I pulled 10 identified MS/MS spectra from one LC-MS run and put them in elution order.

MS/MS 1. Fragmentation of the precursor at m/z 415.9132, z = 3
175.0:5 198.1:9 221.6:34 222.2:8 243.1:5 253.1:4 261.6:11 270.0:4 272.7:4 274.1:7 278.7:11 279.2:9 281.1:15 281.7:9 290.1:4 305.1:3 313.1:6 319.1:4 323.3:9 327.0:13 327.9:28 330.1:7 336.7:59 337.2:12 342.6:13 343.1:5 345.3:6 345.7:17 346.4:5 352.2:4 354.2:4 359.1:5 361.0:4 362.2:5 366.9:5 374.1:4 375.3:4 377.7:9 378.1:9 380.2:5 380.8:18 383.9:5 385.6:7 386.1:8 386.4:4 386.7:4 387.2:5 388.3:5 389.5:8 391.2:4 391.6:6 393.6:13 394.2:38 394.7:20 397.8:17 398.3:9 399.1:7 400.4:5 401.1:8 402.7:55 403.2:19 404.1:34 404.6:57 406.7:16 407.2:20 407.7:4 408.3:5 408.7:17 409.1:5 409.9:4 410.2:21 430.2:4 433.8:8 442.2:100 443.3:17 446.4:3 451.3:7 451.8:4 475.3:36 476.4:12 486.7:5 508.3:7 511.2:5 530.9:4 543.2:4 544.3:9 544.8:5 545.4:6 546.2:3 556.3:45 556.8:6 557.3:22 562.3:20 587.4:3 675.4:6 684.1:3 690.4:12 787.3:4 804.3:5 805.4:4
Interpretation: [TMTpro]-GISQNPAVR
P(correct): 99%
Elemental formula: C47[13C]7H93N15[15N]2O16
Theoretical neutral mass: 1244.7162 Da
Precursor error: +1.3 ppm
Cleavages seen: 8 of 8
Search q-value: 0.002
Matched peaks: 442.2 is y4 | 336.7 is b4-H2O^2 | 402.7 is b5^2 | 556.3 is y5 | 475.3 is b2 | 221.6 is y4^2 | 410.2 is prec-H2O^3 | 562.3 is b3 | 443.3 is y4 M+1 | 345.7 is b4^2 | 342.6 is y6^2 | 690.4 is b4 | 476.4 is b2 M+1 | 278.7 is y5^2 | 544.3 is b3-H2O | 386.1 is y7^2 | 274.1 is y2 | 345.3 is y3 | 175.0 is y1 | 362.2 is b1

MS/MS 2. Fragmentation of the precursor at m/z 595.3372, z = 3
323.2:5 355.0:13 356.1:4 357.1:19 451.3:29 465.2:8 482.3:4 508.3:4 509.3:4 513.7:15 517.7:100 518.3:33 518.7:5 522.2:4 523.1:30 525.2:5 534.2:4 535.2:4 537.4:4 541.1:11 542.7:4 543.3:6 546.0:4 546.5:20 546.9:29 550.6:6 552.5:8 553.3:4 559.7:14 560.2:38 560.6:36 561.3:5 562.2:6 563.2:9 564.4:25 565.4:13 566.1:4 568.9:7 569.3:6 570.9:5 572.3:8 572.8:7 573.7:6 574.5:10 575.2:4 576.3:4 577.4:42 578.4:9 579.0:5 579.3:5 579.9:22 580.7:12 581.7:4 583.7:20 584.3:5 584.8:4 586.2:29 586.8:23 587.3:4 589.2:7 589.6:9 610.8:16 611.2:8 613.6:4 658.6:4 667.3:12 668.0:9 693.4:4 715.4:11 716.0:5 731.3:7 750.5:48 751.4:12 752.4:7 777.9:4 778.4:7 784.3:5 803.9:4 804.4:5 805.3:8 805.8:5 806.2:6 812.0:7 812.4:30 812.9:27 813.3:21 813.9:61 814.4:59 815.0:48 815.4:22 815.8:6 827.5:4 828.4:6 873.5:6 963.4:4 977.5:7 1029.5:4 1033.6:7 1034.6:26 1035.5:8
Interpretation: [TMTpro]-RAMQAGDGELK[TMTpro]
P(correct): 90%
Elemental formula: C63[13C]14H132N18[15N]4O23S
Theoretical neutral mass: 1782.9907 Da
Precursor error: -0.5 ppm
Cleavages seen: 4 of 10
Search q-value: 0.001
Matched peaks: 517.7 is b7^2 | 750.5 is y4 | 451.3 is y1 | 1034.6 is b7 | 564.4 is y2 | 546.5 is b8^2 or y2-H2O | 610.8 is b9^2 | 667.3 is b10^2 | 751.4 is y4 M+1 | 589.6 is prec-H2O^3 | 1035.5 is b7 M+1 | 693.4 is y3

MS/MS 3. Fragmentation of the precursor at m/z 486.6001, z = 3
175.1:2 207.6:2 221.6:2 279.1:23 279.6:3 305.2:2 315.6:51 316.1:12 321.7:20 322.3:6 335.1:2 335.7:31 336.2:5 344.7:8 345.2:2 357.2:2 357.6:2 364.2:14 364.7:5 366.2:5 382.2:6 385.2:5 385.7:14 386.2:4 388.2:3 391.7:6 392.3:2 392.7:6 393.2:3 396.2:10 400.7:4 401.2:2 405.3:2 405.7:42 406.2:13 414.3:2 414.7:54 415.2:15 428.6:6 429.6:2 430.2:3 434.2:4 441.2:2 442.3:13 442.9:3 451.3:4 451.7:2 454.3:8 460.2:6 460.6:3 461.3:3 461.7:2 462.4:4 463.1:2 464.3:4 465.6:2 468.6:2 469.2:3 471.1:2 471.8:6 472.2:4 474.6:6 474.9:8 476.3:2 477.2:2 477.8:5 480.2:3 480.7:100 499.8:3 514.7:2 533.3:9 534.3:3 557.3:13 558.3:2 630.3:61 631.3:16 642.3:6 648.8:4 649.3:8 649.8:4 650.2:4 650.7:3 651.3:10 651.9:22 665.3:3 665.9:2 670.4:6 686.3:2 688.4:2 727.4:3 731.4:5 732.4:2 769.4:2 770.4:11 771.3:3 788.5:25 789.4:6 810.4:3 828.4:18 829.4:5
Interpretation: [TMTpro]-HDIGTPGGMLR
P(correct): 99%
Elemental formula: C56[13C]7H105N17[15N]2O18S
Theoretical neutral mass: 1456.7781 Da
Precursor error: +0.2 ppm
Cleavages seen: 7 of 10
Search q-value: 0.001
Matched peaks: 480.7 is prec-H2O^3 | 630.3 is y6 | 414.7 is b5^2 | 315.6 is y6^2 | 405.7 is b5-H2O^2 | 335.7 is b3^2 | 788.5 is y8 | 279.1 is b2^2 | 828.4 is b5 | 631.3 is y6 M+1 | 364.2 is b4^2 | 385.7 is y8-H2O^2 | 557.3 is b2 | 442.3 is b1 | 770.4 is y8-H2O | 533.3 is y5 | 670.4 is b3 | 789.4 is y8 M+1 | 829.4 is b5 M+1 | 731.4 is y7 | 534.3 is y5 M+1 | 727.4 is b4 | 476.3 is y4 | 414.3 is a1 | 558.3 is b2 M+1 | 732.4 is y7 M+1

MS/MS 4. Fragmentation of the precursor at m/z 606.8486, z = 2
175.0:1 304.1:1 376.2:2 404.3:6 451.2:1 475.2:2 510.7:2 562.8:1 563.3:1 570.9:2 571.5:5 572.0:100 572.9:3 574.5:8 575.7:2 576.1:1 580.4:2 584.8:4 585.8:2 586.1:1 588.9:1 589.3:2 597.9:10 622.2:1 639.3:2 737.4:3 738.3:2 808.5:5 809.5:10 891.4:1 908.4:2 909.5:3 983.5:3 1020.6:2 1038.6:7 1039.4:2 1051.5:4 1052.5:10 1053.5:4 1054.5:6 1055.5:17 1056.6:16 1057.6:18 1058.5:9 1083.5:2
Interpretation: [TMTpro]-VAVYATER
P(correct): 99%
Elemental formula: C48[13C]7H90N12[15N]2O16
Theoretical neutral mass: 1211.6835 Da
Precursor error: -0.7 ppm
Cleavages seen: 7 of 7
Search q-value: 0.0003
Matched peaks: 809.5 is y7 | 597.9 is prec-H2O^2 | 574.5 is b3 | 1038.6 is b7 | 404.3 is b1 | 808.5 is b5 | 909.5 is b6 | 737.4 is b4 | 475.2 is b2 | 1039.4 is b7 M+1 | 1020.6 is b7-H2O

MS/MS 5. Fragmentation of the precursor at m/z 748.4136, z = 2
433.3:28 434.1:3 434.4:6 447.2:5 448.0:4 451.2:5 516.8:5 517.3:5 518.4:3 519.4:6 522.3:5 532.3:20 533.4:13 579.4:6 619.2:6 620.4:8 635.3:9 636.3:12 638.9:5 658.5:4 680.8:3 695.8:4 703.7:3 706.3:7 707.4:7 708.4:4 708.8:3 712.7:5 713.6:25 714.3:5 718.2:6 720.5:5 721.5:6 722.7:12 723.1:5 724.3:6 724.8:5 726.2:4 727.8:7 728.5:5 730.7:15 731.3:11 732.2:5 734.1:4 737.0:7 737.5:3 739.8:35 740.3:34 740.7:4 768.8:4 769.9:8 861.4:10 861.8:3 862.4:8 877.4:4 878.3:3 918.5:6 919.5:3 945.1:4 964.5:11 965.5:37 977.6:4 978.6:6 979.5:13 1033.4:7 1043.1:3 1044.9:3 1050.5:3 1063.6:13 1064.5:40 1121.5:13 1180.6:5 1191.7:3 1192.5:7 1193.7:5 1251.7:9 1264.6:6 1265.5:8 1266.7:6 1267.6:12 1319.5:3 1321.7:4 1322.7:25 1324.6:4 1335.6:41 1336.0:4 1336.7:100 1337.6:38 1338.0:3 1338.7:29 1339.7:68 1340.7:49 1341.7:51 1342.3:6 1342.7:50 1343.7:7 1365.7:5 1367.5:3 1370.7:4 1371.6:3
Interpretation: [TMTpro]-QVSEIGGGFAAR
P(correct): 90%
Elemental formula: C59[13C]7H107N17[15N]2O20
Theoretical neutral mass: 1494.8115 Da
Precursor error: +0.7 ppm
Cleavages seen: 6 of 11
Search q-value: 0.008
Matched peaks: 739.8 is prec-H2O^2 | 740.3 is prec-NH3^2 | 433.3 is b1 | 532.3 is b2 | 1063.6 is y11 | 731.3 is b4-NH3 or y8-NH3 | 964.5 is y10 | 861.4 is b5 | 635.3 is y7 | 918.5 is b6 | 619.2 is b3 | 720.5 is a4 | 447.2 is y4-NH3 | 1321.7 is b11 | 877.4 is y9 | 919.5 is b6 M+1 | 434.1 is b1 M+1

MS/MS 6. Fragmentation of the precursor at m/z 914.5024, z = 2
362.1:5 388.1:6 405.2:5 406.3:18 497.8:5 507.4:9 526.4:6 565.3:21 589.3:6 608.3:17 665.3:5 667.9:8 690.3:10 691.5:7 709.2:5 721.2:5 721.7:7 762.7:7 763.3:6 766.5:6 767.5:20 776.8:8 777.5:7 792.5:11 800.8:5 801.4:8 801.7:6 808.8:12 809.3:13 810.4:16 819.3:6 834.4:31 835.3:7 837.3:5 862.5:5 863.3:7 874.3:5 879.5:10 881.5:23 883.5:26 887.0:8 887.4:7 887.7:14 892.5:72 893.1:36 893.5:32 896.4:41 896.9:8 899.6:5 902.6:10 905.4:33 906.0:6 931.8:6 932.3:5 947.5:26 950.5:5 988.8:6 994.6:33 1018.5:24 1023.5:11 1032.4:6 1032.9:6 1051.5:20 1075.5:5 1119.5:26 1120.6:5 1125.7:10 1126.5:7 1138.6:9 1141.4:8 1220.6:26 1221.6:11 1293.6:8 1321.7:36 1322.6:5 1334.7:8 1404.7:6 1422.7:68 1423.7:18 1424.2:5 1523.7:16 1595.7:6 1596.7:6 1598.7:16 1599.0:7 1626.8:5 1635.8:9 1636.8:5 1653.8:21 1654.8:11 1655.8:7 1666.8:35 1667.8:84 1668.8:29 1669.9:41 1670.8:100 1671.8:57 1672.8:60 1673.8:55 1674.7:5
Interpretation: [TMTpro]-TTTTTALGSTLATER
P(correct): 99%
Elemental formula: C70[13C]7H135N19[15N]2O29
Theoretical neutral mass: 1826.9910 Da
Precursor error: -0.4 ppm
Cleavages seen: 12 of 14
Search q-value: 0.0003
Matched peaks: 1422.7 is y14 | 1321.7 is y13 | 905.4 is prec-H2O^2 | 994.6 is b7 | 834.4 is y8 | 947.5 is y9 | 1119.5 is y11 | 1220.6 is y12 | 1018.5 is y10 | 881.5 is b6 | 1653.8 is b14 | 1051.5 is b8 | 406.3 is b1 | 608.3 is b3 | 810.4 is b5 | 792.5 is b5-H2O | 1654.8 is b14 M+1 | 690.3 is y6 | 507.4 is b2 | 1635.8 is b14-H2O | 1138.6 is b9 | 1334.7 is b11-H2O | 777.5 is y7 | 835.3 is y8 M+1 | 589.3 is y5 | 1404.7 is y14-H2O | 388.1 is y3-NH3 | 1636.8 is b14-H2O M+1 | 1322.6 is y13 M+1 | 405.2 is y3

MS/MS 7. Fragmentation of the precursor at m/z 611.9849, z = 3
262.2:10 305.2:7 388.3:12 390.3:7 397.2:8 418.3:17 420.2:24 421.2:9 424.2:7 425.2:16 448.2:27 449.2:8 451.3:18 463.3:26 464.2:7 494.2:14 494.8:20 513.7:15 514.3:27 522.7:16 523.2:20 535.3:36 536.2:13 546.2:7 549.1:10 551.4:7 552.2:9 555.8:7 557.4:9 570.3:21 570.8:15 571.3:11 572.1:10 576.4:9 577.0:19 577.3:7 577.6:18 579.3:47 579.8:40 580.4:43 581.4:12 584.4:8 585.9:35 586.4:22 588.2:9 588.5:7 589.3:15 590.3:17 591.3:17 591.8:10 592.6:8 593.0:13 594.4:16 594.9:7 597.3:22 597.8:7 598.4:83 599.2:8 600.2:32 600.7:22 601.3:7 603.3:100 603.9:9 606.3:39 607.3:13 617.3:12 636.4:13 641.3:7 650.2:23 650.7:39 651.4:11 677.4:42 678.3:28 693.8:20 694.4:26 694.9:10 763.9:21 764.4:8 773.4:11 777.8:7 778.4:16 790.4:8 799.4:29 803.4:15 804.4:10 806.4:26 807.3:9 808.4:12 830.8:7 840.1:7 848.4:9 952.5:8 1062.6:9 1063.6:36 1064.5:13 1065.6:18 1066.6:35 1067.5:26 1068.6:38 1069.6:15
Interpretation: [TMTpro]-SAPGPGDTGLAASWSR
P(correct): 99%
Elemental formula: C73[13C]7H125N21[15N]2O26
Theoretical neutral mass: 1832.9342 Da
Precursor error: -0.7 ppm
Cleavages seen: 10 of 15
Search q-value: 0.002
Matched peaks: 579.3 is b10^2 | 677.4 is y6 | 650.7 is b12^2 | 606.3 is y5 | 535.3 is y4 | 1063.6 is y10 | 448.2 is y3 | 463.3 is b2 | 693.8 is b13^2 | 494.2 is b8^2 | 536.2 is y4 M+1 | 607.3 is y5 M+1 | 1064.5 is y10 M+1 | 617.3 is b4 | 262.2 is y2 | 449.2 is y3 M+1 | 790.4 is y7 | 424.2 is y8^2 | 464.2 is b2 M+1 | 641.3 is b12-H2O^2

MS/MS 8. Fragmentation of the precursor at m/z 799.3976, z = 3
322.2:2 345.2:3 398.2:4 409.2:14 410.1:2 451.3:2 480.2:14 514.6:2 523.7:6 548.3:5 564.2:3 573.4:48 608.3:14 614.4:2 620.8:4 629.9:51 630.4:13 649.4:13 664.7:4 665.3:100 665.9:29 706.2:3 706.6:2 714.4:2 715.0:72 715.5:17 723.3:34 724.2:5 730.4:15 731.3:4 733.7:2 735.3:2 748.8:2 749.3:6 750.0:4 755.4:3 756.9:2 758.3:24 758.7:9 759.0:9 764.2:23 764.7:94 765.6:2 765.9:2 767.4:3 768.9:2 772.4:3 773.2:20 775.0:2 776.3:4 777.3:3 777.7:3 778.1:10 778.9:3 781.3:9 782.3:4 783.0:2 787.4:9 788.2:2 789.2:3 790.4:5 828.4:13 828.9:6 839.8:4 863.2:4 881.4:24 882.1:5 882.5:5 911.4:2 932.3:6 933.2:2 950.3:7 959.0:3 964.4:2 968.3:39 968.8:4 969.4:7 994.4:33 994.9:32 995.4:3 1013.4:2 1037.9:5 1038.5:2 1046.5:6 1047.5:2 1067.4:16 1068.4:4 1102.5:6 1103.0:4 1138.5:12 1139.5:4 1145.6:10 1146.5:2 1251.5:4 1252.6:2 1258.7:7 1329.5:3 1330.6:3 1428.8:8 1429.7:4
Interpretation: [TMTpro]-GWTPDGQVLAVSSADQASM[Oxidation]R
P(correct): 99%
Elemental formula: C95[13C]7H163N27[15N]2O35S
Theoretical neutral mass: 2395.1763 Da
Precursor error: -2.2 ppm
Cleavages seen: 13 of 19
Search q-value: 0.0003
Matched peaks: 665.3 is b10^2 | 715.0 is b11^2 | 629.9 is b9^2 | 573.4 is b8^2 | 968.3 is y9 | 723.3 is y6 | 994.4 is b17^2 | 758.3 is b12^2 | 881.4 is y8 | 1067.4 is y10 | 480.2 is y4 | 608.3 is y5 | 409.2 is y3 | 828.4 is b14-H2O^2 | 649.4 is b3 | 1138.5 is y11 | 1145.6 is b8 | 1428.8 is b11 | 1258.7 is b9 | 1046.5 is b7 | 548.3 is b2 | 724.2 is y6 M+1 | 1429.7 is b11 M+1 | 776.3 is y7-H2O | 1139.5 is y11 M+1 | 1068.4 is y10 M+1 | 1251.5 is y12 | 959.0 is b16^2 | 1047.5 is b7 M+1 | 410.1 is y3 M+1 | 322.2 is y2 | 1146.5 is b8 M+1 | 1252.6 is y12 M+1

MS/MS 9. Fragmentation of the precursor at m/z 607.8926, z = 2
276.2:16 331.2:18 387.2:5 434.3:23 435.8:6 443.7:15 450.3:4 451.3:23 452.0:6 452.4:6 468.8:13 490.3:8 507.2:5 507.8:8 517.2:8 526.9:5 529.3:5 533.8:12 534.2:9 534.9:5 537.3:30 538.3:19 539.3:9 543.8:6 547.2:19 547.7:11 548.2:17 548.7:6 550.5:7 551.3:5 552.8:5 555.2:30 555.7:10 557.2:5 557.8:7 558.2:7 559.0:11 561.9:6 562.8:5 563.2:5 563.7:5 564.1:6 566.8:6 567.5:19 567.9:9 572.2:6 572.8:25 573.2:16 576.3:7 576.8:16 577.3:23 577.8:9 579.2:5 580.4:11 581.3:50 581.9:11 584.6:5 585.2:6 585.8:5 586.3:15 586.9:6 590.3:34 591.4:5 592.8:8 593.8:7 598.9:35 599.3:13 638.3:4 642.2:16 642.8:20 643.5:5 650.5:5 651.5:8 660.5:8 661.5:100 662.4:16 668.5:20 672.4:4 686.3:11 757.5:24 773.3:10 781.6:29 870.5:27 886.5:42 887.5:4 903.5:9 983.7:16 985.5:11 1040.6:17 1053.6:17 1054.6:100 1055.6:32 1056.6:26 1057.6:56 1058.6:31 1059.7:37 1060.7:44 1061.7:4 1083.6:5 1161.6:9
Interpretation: [TMTpro]-ELPLLLGR
P(correct): 85%
Elemental formula: C50[13C]7H100N12[15N]2O14
Theoretical neutral mass: 1213.7719 Da
Precursor error: -1.0 ppm
Cleavages seen: 6 of 7
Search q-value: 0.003
Matched peaks: 598.9 is prec-H2O^2 | 781.6 is y7 | 870.5 is b5 | 757.5 is b4 | 434.3 is b1 | 668.5 is y6 | 547.2 is b2 | 1040.6 is b7 | 983.7 is b6 | 651.5 is y6-NH3 | 529.3 is b2-H2O | 650.5 is y6-H2O

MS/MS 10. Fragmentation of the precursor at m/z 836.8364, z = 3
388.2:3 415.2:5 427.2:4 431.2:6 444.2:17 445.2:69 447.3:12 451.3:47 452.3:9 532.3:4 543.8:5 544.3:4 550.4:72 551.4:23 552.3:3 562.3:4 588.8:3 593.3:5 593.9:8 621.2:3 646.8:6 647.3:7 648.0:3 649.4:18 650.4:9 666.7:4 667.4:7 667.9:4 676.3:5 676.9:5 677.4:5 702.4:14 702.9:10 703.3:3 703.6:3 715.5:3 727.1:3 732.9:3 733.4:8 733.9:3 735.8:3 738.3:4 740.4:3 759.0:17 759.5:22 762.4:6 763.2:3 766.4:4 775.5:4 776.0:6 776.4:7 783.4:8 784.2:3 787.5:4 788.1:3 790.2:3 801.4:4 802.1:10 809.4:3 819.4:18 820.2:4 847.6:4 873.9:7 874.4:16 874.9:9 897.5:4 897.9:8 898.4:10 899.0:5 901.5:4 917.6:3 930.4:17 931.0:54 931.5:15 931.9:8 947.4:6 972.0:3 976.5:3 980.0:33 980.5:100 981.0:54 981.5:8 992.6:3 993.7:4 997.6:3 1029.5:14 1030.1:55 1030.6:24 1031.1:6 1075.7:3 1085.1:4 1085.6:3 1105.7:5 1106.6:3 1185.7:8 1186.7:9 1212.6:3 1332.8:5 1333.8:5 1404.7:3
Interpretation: [TMTpro]-LLALGENAVFALDDLVVK[TMTpro]
P(correct): 99%
Elemental formula: C104[13C]14H196N22[15N]4O32
Theoretical neutral mass: 2507.4860 Da
Precursor error: +0.5 ppm
Cleavages seen: 10 of 17
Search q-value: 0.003
Matched peaks: 980.5 is b16^2 | 550.4 is y2 | 1030.1 is b17^2 | 931.0 is b15^2 | 451.3 is y1 | 551.4 is y2 M+1 | 649.4 is y3 | 759.0 is b12^2 | 874.4 is b14^2 | 702.4 is b11^2 | 452.3 is y1 M+1 | 650.4 is y3 M+1 | 1185.7 is b9 | 897.9 is y14^2 | 762.4 is y4 | 1105.7 is y7 | 1332.8 is b10 | 901.5 is b6 | 992.6 is y6 | 1106.6 is y7 M+1 | 715.5 is b4 | 997.6 is b7-H2O

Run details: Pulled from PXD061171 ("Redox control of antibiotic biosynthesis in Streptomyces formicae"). Sample origin: Streptomyces formicae. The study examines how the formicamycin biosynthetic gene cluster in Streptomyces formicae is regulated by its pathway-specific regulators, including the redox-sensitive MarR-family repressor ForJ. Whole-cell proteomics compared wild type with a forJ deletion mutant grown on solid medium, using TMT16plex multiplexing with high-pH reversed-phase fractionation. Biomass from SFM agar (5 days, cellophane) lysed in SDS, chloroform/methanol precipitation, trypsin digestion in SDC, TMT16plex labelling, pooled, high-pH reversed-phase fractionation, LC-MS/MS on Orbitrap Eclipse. Sample conditions: material: whole-cell biomass; medium: SFM agar; time: 5 days growth. The protein sample was treated with trypsin for digestion. Mass spectrometer: Orbitrap Eclipse. Fragmentation method: CID. Fragment m/z values are accurate only to about 0.5.